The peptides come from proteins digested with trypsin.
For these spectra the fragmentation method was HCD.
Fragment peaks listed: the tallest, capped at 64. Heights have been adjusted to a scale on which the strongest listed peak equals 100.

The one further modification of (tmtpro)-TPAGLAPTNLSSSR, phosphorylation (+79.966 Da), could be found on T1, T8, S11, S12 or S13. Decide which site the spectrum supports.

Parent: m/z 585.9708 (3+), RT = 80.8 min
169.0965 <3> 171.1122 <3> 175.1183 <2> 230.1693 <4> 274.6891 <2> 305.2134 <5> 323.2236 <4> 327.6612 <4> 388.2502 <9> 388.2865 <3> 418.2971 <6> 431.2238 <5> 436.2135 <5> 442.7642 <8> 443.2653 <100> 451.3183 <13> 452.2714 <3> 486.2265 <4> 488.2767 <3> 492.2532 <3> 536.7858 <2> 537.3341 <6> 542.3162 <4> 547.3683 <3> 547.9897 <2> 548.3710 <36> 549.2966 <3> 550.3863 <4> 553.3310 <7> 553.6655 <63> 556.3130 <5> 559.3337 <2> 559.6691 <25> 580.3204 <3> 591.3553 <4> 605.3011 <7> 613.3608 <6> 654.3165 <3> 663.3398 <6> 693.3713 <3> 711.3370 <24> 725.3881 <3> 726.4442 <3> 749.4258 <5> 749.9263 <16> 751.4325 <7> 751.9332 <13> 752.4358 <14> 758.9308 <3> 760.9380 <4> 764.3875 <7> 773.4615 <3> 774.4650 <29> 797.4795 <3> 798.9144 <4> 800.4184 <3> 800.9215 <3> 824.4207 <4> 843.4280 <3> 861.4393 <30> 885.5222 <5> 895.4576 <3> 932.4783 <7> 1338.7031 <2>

The residue carrying it is T1: (tmtpro)-T(ph)PAGLAPTNLSSSR. b4 at 711.3370, y7 at 764.3875 and y8 at 861.4393 will fit T1 but will not fit T8. T1 accounts for b4 at 711.3370, y7 at 764.3875 and y8 at 861.4393, which S11 cannot do. Looking at b4 at 711.3370, y7 at 764.3875 and y8 at 861.4393, the match is with T1, not with S12.

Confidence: 99%
Peaks accounted for: 861.4393 is y8 | 711.3370 is b4 | 764.3875 is y7 | 932.4783 is y9 | 663.3398 is y6 | 613.3608 is b4-H3PO4 | 305.2134 is intact tag | 436.2135 is y4 | 431.2238 is y8++ | 486.2265 is b1 | 824.4207 is b5 | 797.4795 is b6-H3PO4 | 654.3165 is b3 | 726.4442 is b5-H3PO4 | 549.2966 is y5 | 843.4280 is y8-H2O | 895.4576 is b6 | 175.1183 is y1